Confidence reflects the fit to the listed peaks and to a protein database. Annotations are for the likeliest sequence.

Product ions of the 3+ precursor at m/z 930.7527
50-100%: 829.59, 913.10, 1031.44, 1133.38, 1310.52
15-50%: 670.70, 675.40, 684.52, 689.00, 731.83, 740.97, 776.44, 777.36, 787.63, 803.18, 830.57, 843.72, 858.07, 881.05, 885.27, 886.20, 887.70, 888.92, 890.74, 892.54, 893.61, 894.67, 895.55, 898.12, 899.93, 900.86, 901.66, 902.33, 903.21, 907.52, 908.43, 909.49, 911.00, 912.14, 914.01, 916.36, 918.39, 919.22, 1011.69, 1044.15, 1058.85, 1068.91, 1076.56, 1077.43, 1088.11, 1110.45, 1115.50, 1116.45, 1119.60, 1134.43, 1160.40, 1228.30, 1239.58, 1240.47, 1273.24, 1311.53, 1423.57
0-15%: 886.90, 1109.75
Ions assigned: 803.18 [y7] | 916.36 [y8 +L] | 1076.56 [y9 +C(cam)] | 1239.58 [y10 +Y] | 1310.52 [y11 +A] | 1423.57 [y12 +L] | 829.59 [y14^2 +PH] | 1044.15 [y18^2] | 1133.38 [b10] | 684.52 [b12^2 +PH] | 740.97 [b13^2 +L] | 776.44 [b14^2 +A] | 858.07 [b15^2 +Y] | 1058.85 [b18^2 +C(cam)LQ] | 1273.24 [b22^2] | 1115.50 [b10-18] | 675.40 [y6 or b12-18^2] | 1077.43 [y9+i] | 1116.45 [b10-18+i] | 1134.43 [b10+i] | 1240.47 [y10+i] | 1311.53 [y11+i]
Top candidate: ETETQDRGSEPHLAYC(cam)LQQEGDRA (good)
Mods: carbamidomethylation on C16; Calculated monoisotopic mass: 2789.2311 Da; Precursor mass error: +1.9 ppm; Matched intensity: 39%; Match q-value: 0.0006; Protein's organism: Mus musculus; Neutral mass: 2789.236 Da; Order not fixed by the main ion series: E1-D6, R7-E10, P11-H12, Q19-D22, R23-A24

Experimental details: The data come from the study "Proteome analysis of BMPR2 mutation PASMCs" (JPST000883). The sample was prepared from Mus musculus. Proteolysis was carried out with trypsin. The mass spectrometer was Orbitrap Fusion ETD. MS2 resolution: low (0.5 m/z tolerance).